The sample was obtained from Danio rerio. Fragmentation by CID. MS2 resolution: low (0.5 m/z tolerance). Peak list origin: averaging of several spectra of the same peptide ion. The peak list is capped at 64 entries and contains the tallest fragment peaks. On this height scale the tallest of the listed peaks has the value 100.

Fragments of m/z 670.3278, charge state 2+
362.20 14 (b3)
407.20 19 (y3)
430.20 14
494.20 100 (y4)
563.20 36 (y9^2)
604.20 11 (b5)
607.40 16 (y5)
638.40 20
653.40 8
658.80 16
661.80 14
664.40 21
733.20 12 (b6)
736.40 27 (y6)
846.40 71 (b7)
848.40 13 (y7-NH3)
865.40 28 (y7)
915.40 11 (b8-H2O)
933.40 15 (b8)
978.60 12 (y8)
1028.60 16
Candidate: DVM(+15.99)LEELSLM(+15.99)K
How sure: confident, 99%
Explained intensity: 78% | Bond coverage: 7 of 10